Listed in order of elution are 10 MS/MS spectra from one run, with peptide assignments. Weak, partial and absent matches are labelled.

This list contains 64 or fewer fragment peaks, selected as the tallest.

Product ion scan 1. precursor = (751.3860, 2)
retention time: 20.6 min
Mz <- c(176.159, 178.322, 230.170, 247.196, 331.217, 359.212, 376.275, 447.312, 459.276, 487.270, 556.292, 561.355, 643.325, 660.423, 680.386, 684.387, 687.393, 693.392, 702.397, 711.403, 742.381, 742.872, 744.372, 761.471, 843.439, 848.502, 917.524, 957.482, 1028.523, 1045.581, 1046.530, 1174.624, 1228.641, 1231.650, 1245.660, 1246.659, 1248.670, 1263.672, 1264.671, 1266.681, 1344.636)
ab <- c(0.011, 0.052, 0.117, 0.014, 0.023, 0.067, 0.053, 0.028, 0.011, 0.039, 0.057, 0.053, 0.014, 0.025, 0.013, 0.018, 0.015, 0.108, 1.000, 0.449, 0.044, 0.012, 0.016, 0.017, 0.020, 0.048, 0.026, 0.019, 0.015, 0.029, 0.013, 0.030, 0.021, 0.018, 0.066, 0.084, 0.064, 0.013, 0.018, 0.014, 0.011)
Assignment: [TMT6plex]-EQS[Phospho]STVNAK[TMT6plex] [0.98]
Modified residues: a TMT 6/10/11-plex tag on the N-terminus, phosphorylation on S3 and a TMT 6/10/11-plex tag on K9
Chemical formula: C54[13C]8H107N14[15N]2O24P
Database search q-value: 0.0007
Source protein: ATP-binding cassette sub-family F member 3 (Abcf3, Q8K268)
Neutral mass: 1500.757 Da
What each peak is: 230.17 = intact tag, 331.22 = a1, 359.21 = b1, 376.28 = y1, 447.31 = y2, 459.28 = a2, 487.27 = b2, 556.29 = b3-H3PO4, 561.36 = y3, 643.33 = b4-H3PO4, 660.42 = y4, 702.40 = prec-H3PO4^2+, 742.38 = prec-H2O^2+, 742.87 = prec-NH3^2+, 744.37 = b5-H3PO4, 761.47 = y5, 843.44 = b6-H3PO4, 848.50 = y6, 917.52 = y7-H3PO4, 957.48 = b7-H3PO4, 1028.52 = b8-H3PO4, 1045.58 = y8-H3PO4

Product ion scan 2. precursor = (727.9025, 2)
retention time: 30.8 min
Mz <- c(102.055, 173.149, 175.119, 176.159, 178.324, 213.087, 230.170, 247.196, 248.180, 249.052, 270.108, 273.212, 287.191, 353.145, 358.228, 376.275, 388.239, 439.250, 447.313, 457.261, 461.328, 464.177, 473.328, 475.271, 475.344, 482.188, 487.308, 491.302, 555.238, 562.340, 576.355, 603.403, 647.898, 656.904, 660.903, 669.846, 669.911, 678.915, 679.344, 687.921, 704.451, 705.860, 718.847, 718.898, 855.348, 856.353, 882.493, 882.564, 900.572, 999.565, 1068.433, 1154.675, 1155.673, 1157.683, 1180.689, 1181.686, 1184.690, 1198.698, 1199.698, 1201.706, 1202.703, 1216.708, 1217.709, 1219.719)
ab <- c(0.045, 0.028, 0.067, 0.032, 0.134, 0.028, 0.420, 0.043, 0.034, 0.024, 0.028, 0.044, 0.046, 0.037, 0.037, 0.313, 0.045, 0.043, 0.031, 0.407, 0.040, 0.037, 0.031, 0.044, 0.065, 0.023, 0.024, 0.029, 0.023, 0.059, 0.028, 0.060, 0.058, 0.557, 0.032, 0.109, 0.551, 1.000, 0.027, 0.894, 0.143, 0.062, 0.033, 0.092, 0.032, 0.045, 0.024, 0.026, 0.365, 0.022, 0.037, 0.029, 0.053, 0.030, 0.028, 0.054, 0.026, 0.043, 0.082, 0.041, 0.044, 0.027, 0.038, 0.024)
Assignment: [TMT6plex]-GTS[Phospho]PVTQVK[TMT6plex] [0.99]
Modified residues: a TMT 6/10/11-plex tag on the N-terminus, phosphorylation on S3 and a TMT 6/10/11-plex tag on K9
Chemical formula: C55[13C]8H110N13[15N]2O21P
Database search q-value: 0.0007
Source protein: Transcription factor SOX-6 (Sox6, P40645)
Neutral mass: 1453.790 Da
What each peak is: 230.17 = intact tag, 287.19 = b1, 376.28 = y1, 388.24 = b2, 457.26 = b3-H3PO4, 475.34 = y2, 555.24 = b3, 603.40 = y3, 678.92 = prec-H3PO4^2+, 704.45 = y4, 718.90 = prec-H2O^2+, 882.49 = b7-H3PO4, 882.56 = y6-H2O, 900.57 = y6

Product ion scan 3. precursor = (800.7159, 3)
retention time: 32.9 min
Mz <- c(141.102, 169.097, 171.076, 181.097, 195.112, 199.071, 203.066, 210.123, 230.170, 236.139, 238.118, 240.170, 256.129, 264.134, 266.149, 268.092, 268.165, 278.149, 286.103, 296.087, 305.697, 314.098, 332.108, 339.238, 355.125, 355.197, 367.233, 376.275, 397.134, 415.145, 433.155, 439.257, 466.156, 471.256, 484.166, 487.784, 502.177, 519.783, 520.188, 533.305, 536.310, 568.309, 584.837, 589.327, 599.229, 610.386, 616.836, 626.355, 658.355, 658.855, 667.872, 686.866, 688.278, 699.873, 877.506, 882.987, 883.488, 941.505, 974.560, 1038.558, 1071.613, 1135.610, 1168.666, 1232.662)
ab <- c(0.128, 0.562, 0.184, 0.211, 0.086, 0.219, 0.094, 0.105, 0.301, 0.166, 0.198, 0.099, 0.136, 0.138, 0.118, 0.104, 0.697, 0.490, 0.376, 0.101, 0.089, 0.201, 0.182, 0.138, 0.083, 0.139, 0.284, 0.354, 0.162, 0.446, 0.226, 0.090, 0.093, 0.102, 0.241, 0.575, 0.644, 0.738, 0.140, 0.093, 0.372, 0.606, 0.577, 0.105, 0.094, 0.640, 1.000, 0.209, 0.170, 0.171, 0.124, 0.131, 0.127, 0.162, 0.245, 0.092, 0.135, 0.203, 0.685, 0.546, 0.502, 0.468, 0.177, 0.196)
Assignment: [Acetyl]-SSDTSPAVVTT[Phospho]PPPPSM[Oxidation]PHK[TMT6plex] [0.95]
Modified residues: acetylation on the N-terminus, phosphorylation on T11, oxidation on M17 and a TMT 6/10/11-plex tag on K20
Chemical formula: C98[13C]4H164N24[15N]O37PS
Source protein: Gamma-adducin (Add3, Q9QYB5)
Neutral mass: 2399.126 Da
What each peak is: 141.10 = int PA-CO, 169.10 = int PA, 195.11 = int PP, 199.07 = b2-H2O, 203.07 = int SD, 230.17 = intact tag, 238.12 = int SPA-H2O, 256.13 = int SPA, 268.17 = int PAV, 305.70 = y3^2+, 314.10 = b3-H2O, 332.11 = b3, 355.20 = int SPAV, 367.23 = int PAVV, 376.28 = y1, 415.15 = b4-H2O, 433.16 = b4, 439.26 = y6-CH4SO^2+, 471.26 = y6^2+, 487.78 = y7-CH4SO^2+, 502.18 = b5-H2O, 519.78 = y7^2+, 520.19 = b5, 536.31 = y8-CH4SO^2+, 568.31 = y8^2+, 584.84 = y9-CH4SO^2+, 599.23 = b6-H2O, 610.39 = y3, 616.84 = y9^2+, 658.36 = y10-H3PO4^2+, 658.86 = y10-H3PO4^2+ isotope, 688.28 = b7, 877.51 = y6-CH4SO, 941.51 = y6, 974.56 = y7-CH4SO, 1038.56 = y7, 1071.61 = y8-CH4SO, 1135.61 = y8, 1168.67 = y9-CH4SO, 1232.66 = y9

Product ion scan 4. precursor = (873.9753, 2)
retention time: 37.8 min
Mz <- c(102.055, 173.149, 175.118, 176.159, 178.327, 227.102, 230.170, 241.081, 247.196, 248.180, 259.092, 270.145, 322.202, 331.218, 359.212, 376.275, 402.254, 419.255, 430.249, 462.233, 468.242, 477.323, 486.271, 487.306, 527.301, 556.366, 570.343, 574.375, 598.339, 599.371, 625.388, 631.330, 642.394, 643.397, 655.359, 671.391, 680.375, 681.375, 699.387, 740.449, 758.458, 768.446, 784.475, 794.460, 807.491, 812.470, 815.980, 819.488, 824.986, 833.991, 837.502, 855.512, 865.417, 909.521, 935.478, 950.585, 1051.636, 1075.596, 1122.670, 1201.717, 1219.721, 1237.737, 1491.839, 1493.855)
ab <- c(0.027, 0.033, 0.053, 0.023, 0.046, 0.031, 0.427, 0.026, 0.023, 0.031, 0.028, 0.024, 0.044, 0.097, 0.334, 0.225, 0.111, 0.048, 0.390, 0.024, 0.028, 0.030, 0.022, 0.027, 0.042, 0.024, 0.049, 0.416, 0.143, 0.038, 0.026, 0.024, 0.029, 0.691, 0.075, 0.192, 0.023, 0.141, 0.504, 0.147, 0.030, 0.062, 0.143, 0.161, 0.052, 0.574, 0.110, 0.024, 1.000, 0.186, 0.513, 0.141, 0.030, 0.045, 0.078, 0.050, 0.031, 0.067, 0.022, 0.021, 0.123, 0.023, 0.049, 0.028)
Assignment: [TMT6plex]-EAPATLPPS[Phospho]PTK[TMT6plex] [0.99]
Modified residues: a TMT 6/10/11-plex tag on the N-terminus, phosphorylation on S9 and a TMT 6/10/11-plex tag on K12
Chemical formula: C70[13C]8H130N15[15N]2O25P
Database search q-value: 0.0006
Source protein: Nascent polypeptide-associated complex subunit alpha, muscle-specific form (Naca, P70670)
Neutral mass: 1745.936 Da
What each peak is: 102.06 = imm. E, 230.17 = intact tag, 270.15 = int PAT, 331.22 = a1, 359.21 = b1, 376.28 = y1, 402.25 = a2, 419.26 = y6-H3PO4^2+, 430.25 = b2, 468.24 = y6^2+, 477.32 = y2, 527.30 = b3, 556.37 = y3-H2O, 570.34 = a4, 574.38 = y3, 598.34 = b4, 643.40 = y4-H3PO4, 671.39 = a5, 681.38 = b5-H2O, 699.39 = b5, 740.45 = y5-H3PO4, 784.48 = a6, 794.46 = b6-H2O, 812.47 = b6, 824.99 = prec-H3PO4^2+, 837.50 = y6-H3PO4, 909.52 = b7, 935.48 = y6, 950.59 = y7-H3PO4, 1051.64 = y8-H3PO4, 1075.60 = b9-H3PO4, 1122.67 = y9-H3PO4, 1219.72 = y10-H3PO4

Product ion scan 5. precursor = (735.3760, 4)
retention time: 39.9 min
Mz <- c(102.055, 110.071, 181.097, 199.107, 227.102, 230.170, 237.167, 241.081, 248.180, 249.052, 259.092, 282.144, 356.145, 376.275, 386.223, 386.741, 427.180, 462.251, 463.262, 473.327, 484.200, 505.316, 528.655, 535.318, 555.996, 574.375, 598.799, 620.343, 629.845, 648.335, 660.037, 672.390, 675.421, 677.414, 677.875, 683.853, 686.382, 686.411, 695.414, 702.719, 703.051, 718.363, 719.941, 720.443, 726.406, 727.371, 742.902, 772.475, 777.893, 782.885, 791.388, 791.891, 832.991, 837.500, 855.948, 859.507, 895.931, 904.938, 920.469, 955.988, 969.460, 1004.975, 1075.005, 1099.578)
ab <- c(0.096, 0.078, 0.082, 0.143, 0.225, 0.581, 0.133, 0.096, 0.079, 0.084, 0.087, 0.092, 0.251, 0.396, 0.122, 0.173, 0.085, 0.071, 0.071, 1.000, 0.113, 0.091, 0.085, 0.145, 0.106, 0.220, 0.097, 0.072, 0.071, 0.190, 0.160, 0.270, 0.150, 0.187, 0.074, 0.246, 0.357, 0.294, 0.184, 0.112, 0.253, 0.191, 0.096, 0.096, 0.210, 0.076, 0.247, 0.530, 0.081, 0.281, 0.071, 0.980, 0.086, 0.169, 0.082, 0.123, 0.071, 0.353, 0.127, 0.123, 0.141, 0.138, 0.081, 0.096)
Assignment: [TMT6plex]-SS[Phospho]PK[TMT6plex]EEVASEPEEAASPTTPK[TMT6plex] [0.65]; else [TMT6plex]-S[Phospho]SPK[TMT6plex]EEVASEPEEAASPTTPK[TMT6plex] [0.35]
Source protein: Nucleolar protein 56 (Nop56, Q9D6Z1)
Neutral mass: 2937.475 Da
What each peak is (top candidate): 102.06 = imm. E, 181.10 = int PT-H2O, 199.11 = int PT, 227.10 = int EP, 230.17 = intact tag, 237.17 = y2^2+, 241.08 = int EE-H2O, 259.09 = int EE, 356.15 = int EPE, 376.28 = y1, 386.22 = b2-H3PO4, 386.74 = y5^2+, 427.18 = int PEEA, 473.33 = y2, 484.20 = b2, 574.38 = y3, 598.80 = b6^2+, 648.34 = b7^2+, 675.42 = y4, 683.85 = b8^2+, 718.36 = b9-H2O^2+, 727.37 = b9^2+, 742.90 = b10-H3PO4^2+, 772.48 = y5, 777.89 = y13-H2O^2+, 782.89 = b10-H2O^2+, 791.89 = b10^2+, 855.95 = b12-H3PO4^2+, 859.51 = y6, 895.93 = b12-H2O^2+, 904.94 = b12^2+, 920.47 = b13-H3PO4^2+, 955.99 = b14-H3PO4^2+, 969.46 = b13^2+, 1004.98 = b14^2+, 1075.01 = b16-H2O^2+

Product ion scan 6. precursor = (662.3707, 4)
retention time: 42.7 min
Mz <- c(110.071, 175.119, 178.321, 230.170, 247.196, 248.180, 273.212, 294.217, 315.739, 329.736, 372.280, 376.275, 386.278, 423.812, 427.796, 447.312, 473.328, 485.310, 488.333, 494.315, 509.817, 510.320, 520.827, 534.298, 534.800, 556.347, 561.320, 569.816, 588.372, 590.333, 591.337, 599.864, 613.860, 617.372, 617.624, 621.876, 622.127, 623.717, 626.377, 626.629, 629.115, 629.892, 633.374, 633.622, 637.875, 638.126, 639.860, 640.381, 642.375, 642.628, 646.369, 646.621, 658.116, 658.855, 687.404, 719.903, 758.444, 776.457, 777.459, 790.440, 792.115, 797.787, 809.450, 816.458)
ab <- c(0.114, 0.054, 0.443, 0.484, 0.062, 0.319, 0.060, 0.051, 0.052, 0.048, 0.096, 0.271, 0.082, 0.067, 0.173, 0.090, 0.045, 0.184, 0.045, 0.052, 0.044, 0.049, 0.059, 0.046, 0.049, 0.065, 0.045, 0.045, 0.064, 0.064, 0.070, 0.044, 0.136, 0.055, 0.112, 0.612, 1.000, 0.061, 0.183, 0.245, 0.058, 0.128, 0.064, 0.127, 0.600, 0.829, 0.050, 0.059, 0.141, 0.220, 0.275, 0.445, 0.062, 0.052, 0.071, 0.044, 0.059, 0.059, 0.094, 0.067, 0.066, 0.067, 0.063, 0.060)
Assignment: [TMT6plex]-K[TMT6plex]AIT[Phospho]DAAMMAEELK[TMT6plex]K[TMT6plex] [0.90]
Modified residues: a TMT 6/10/11-plex tag on the N-terminus, a TMT 6/10/11-plex tag on K1, phosphorylation on T4, a TMT 6/10/11-plex tag on K14 and a TMT 6/10/11-plex tag on K15
Chemical formula: C102[13C]16H205N22[15N]4O34PS2
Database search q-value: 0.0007
Neutral mass: 2645.454 Da
What each peak is: 230.17 = intact tag, 294.22 = b1^2+, 329.74 = b2^2+, 376.28 = y1, 386.28 = b3^2+, 423.81 = y3^2+, 427.80 = b4-H3PO4^2+, 485.31 = b5-H3PO4^2+, 488.33 = y4^2+, 520.83 = b6-H3PO4^2+, 534.30 = b5^2+, 534.80 = b5^2+ isotope, 556.35 = b7-H3PO4^2+, 569.82 = b6^2+, 588.37 = y6^2+, 637.88 = prec-H3PO4^4+, 638.13 = prec-H3PO4^4+ isotope, 658.12 = prec-NH3^4+

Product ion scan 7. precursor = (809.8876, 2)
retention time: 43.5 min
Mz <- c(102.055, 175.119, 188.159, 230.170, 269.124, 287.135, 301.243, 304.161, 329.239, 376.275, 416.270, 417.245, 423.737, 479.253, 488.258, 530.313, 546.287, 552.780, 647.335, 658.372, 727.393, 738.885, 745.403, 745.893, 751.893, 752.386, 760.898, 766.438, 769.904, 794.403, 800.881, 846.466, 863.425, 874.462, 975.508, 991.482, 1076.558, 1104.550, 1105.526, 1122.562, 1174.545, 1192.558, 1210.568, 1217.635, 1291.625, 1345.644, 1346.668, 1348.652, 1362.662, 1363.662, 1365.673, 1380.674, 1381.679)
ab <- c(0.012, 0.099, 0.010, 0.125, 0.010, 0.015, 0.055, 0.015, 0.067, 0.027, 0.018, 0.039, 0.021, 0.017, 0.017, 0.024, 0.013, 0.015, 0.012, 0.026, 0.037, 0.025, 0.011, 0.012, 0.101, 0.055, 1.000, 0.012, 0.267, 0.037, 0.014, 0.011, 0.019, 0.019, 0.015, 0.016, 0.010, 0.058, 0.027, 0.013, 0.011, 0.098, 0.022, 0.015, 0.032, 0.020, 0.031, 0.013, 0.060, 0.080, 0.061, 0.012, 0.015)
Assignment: [TMT6plex]-VSNQS[Phospho]FTEIER [0.98]
Modified residues: a TMT 6/10/11-plex tag on the N-terminus and phosphorylation on S5
Chemical formula: C63[13C]4H109N17[15N]O26P
Source protein: ADP-ribosylation factor GTPase-activating protein 2 (Arfgap2, Q99K28)
Neutral mass: 1617.761 Da
What each peak is: 102.06 = imm. E, 175.12 = y1, 230.17 = intact tag, 287.14 = y2-NH3, 301.24 = a1, 304.16 = y2, 329.24 = b1, 416.27 = b2, 417.25 = y3, 530.31 = b3, 546.29 = y4, 647.34 = y5, 658.37 = b4, 727.39 = b5-H3PO4, 760.90 = prec-H3PO4^2+, 794.40 = y6, 800.88 = prec-H2O^2+, 863.43 = y7-H3PO4, 874.46 = b6-H3PO4, 975.51 = b7-H3PO4, 991.48 = y8-H3PO4, 1104.55 = b8-H3PO4, 1105.53 = y9-H3PO4, 1192.56 = y10-H3PO4, 1217.64 = b9-H3PO4, 1346.67 = b10-H3PO4

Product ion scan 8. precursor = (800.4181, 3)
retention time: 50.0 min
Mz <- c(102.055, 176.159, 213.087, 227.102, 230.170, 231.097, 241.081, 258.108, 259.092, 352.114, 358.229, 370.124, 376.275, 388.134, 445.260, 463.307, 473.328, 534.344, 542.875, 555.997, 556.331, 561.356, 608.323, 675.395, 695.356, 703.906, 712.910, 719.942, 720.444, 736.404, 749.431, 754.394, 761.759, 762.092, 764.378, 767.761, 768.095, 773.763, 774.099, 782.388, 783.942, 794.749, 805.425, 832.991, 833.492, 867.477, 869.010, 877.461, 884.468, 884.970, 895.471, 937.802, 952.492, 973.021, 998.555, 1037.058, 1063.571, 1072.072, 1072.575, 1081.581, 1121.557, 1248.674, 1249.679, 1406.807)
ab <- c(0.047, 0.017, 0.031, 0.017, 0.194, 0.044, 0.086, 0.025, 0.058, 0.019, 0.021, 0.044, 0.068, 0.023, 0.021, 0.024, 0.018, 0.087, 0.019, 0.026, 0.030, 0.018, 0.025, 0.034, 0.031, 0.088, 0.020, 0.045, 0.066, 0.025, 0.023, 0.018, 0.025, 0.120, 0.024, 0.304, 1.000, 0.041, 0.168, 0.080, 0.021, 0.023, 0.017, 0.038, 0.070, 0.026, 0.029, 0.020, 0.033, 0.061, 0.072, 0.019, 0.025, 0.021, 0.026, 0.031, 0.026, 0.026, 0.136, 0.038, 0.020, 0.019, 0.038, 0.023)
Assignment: [TMT6plex]-GASYSSIPK[TMT6plex]FS[Phospho]SDASK[TMT6plex] [0.95]; else [TMT6plex]-GASYSSIPK[TMT6plex]FSS[Phospho]DASK[TMT6plex] [0.05]
Modified residues: a TMT 6/10/11-plex tag on the N-terminus, a TMT 6/10/11-plex tag on K9, phosphorylation on S11 and a TMT 6/10/11-plex tag on K16
Chemical formula: C95[13C]12H171N21[15N]3O35P
Source protein: Filamin-C (Flnc, Q8VHX6)
Neutral mass: 2398.232 Da
What each peak is (top candidate): 230.17 = intact tag, 358.23 = b2, 376.28 = y1, 445.26 = b3, 463.31 = y2, 534.34 = y3, 608.32 = b4, 675.40 = b9^2+, 695.36 = b5, 703.91 = y9-H3PO4^2+, 736.40 = y5, 754.39 = a6, 764.38 = b6-H2O, 767.76 = prec-H3PO4^3+, 782.39 = b6, 794.75 = prec-NH3^3+, 805.43 = y6-H3PO4, 867.48 = a7, 877.46 = b7-H2O, 884.47 = b13-H3PO4^2+, 884.97 = b13-H3PO4^2+ isotope, 895.47 = b7, 952.49 = y7-H3PO4, 1406.81 = y9-H3PO4

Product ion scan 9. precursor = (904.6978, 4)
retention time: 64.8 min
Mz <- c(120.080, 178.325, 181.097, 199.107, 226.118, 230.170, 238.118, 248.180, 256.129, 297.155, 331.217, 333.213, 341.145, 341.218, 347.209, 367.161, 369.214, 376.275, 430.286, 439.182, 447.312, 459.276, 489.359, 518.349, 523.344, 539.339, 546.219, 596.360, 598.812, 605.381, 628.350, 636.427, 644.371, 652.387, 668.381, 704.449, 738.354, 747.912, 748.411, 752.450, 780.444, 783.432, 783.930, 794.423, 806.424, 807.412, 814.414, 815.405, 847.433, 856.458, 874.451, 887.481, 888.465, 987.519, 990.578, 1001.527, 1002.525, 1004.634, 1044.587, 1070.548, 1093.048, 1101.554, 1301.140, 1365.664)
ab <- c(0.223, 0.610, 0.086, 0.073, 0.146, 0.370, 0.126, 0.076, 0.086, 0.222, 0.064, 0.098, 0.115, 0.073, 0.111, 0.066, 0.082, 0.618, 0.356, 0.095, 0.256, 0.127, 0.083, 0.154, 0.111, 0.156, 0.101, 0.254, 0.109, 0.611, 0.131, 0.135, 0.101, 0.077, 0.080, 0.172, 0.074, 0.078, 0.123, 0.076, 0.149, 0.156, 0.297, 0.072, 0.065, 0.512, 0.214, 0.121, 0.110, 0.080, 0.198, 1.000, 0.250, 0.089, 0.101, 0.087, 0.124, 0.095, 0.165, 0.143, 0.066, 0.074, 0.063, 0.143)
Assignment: [TMT6plex]-TVPS[Phospho]PPISPQALVEGENDEQSSPDQVSAAK[TMT6plex] [0.90]
Modified residues: a TMT 6/10/11-plex tag on the N-terminus, phosphorylation on S4 and a TMT 6/10/11-plex tag on K30
Chemical formula: C146[13C]8H250N37[15N]2O58P
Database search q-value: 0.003
Source protein: E3 ubiquitin-protein ligase UBR4 (Ubr4, A2AN08)
Neutral mass: 3614.762 Da
What each peak is: 230.17 = intact tag, 297.16 = int PQA, 331.22 = b1, 341.15 = int PDQ, 376.28 = y1, 430.29 = b2, 447.31 = y2, 518.35 = y3, 596.36 = b4-H3PO4, 605.38 = y4, 704.45 = y5, 990.58 = b8-H3PO4, 1001.53 = b7, 1044.59 = y8, 1070.55 = b8-H2O

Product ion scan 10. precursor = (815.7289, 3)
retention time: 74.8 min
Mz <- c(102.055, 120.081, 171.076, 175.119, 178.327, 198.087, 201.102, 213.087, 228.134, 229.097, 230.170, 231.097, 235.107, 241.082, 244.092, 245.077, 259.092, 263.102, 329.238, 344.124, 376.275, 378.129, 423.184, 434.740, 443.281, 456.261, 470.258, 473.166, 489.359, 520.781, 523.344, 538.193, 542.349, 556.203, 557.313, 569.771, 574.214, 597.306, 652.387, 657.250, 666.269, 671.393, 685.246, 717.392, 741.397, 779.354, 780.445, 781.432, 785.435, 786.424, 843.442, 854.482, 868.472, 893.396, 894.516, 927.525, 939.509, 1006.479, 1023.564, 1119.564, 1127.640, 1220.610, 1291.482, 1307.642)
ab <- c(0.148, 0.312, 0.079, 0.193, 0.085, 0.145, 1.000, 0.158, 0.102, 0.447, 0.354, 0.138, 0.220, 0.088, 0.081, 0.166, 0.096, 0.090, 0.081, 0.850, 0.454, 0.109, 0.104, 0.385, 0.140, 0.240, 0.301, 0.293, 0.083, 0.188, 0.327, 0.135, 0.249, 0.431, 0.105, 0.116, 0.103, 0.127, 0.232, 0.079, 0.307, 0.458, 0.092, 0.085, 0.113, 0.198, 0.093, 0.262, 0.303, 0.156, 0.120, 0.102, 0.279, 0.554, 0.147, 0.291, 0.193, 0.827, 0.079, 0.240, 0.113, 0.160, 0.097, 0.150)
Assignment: [TMT6plex]-VNVENT[Phospho]ATSTILNINEC[Methylthio]VR [0.99]
Modified residues: a TMT 6/10/11-plex tag on the N-terminus, phosphorylation on T6 and methylthio (MMTS) blocking on C17
Chemical formula: C95[13C]4H171N27[15N]O37PS2
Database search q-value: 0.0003
Source protein: Titin (Ttn, A2ASS6)
Neutral mass: 2444.165 Da
What each peak is: 102.06 = imm. E, 175.12 = y1, 230.17 = intact tag, 329.24 = b1, 423.18 = y3, 443.28 = b2, 542.35 = b3, 666.27 = y5, 671.39 = b4, 779.35 = y6, 785.44 = b5, 868.47 = b6-H3PO4, 893.40 = y7, 939.51 = b7-H3PO4, 1006.48 = y8, 1119.56 = y9, 1220.61 = y10, 1307.64 = y11

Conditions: Sample species: Mus musculus. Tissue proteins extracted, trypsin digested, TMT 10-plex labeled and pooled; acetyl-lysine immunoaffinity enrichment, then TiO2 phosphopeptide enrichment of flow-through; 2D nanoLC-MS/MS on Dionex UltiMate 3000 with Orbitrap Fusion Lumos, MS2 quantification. Recorded for this sample: strain: C57BL/6J; material: quadriceps muscle; extract: TiO2 phosphopeptide enrichment (acetyl-lysine flow-through); sex: female; mixed groups: young, aged, aged + Corylin, pooled reference. Enzyme used for proteolysis: trypsin. Data were collected on Orbitrap Fusion Lumos.